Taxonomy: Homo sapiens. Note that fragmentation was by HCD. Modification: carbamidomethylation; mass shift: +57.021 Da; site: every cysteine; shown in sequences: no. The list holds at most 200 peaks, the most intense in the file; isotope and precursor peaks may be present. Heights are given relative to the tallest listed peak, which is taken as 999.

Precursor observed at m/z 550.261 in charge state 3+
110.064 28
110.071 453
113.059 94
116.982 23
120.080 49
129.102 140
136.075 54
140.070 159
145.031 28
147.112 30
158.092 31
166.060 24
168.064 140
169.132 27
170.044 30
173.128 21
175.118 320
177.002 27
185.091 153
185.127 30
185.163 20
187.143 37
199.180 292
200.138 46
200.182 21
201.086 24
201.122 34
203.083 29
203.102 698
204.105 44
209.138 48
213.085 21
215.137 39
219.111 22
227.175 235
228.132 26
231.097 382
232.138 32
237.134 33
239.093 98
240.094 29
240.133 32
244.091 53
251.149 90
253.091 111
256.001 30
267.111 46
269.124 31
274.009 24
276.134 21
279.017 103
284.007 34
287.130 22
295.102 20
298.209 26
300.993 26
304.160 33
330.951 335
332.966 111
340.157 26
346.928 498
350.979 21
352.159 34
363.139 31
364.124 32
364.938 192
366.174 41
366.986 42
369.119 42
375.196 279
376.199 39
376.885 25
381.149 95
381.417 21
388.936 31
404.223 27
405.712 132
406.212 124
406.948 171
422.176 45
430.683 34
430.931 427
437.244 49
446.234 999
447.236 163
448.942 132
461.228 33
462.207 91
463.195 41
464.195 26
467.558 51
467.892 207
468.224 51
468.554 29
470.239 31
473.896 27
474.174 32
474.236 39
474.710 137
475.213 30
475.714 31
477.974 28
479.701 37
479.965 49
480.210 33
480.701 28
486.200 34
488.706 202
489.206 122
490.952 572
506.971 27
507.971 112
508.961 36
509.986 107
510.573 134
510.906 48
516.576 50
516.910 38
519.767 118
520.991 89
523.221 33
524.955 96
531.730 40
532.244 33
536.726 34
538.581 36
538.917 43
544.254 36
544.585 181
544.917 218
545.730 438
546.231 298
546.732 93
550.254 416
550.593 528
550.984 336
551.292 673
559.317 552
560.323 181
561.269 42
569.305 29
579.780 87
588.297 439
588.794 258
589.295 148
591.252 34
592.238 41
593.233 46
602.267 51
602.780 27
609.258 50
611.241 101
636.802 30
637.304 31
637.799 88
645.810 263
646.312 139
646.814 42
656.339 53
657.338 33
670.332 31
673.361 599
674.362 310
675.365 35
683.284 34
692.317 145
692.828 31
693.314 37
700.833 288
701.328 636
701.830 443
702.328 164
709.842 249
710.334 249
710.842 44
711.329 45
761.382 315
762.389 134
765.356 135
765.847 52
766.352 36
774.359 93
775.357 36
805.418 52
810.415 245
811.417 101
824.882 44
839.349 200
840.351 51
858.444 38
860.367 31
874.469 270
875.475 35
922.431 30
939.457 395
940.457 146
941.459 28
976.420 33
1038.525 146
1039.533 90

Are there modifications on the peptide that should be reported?
None to report.

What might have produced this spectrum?
TEQDHVEHNLAAER 99%

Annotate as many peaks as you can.
175.118 y1, 304.160 y2, 375.196 y3, 446.234 y4, 559.317 y5, 673.361 y6, 810.415 y7, 405.712 y7++, 939.457 y8, 470.239 y8++, 1038.525 y9, 519.767 y9++, 588.297 y10++, 645.810 y11++, 709.842 y12++, 774.359 y13++, 516.576 y13+++, 231.097 b2, 474.174 b4, 611.241 b5, 839.349 b7, 976.420 b8, 488.706 b8++, 545.730 b9++, 602.267 b10++, 158.092 y1-NH3, 287.130 y2-NH3, 656.339 y6-NH3, 922.431 y8-NH3, 461.228 y8-H2O++, 579.780 y10-NH3++, 636.802 y11-H2O++, 637.304 y11-NH3++, 700.833 y12-H2O++, 701.328 y12-NH3++, 765.356 y13-H2O++, 765.847 y13-NH3++, 213.085 b2-H2O, 593.233 b5-H2O, 479.701 b8-H2O++, 536.726 b9-H2O++, 203.102 a2, 544.254 precursor-H2O+++, 544.585 precursor-NH3+++, 550.254 precursor+++, 824.882 precursor++, 185.127 internal-LA, 200.138 internal-NL-CO, 201.086 internal-AE, 209.138 internal-HV-CO, 228.132 internal-NL, 237.134 internal-HV, 244.091 internal-QD, 253.091 internal-DH, 352.159 internal-DHV, 366.174 internal-HVE, 381.149 internal-QDH, 110.071 imm. H, 204.105 a2 M+1, 376.199 y3 M+1, 406.212 y7++ M+1, 447.236 y4 M+1, 489.206 b8++ M+1, 516.910 y13+++ M+1, 544.917 precursor-NH3+++ M+1, 546.231 b9++ M+1, 546.732 b9++ M+2, 550.593 precursor+++ M+1, 560.323 y5 M+1, 588.794 y10++ M+1, 589.295 y10++ M+2, 646.312 y11++ M+1, 646.814 y11++ M+2, 657.338 y6-NH3 M+1, 674.362 y6 M+1, 675.365 y6 M+2, 701.830 y12-NH3++ M+1, 702.328 y12-NH3++ M+2, 766.352 y13-NH3++ M+1, 811.417 y7 M+1, 840.351 b7 M+1, 940.457 y8 M+1, 941.459 y8 M+2, 1039.533 y9 M+1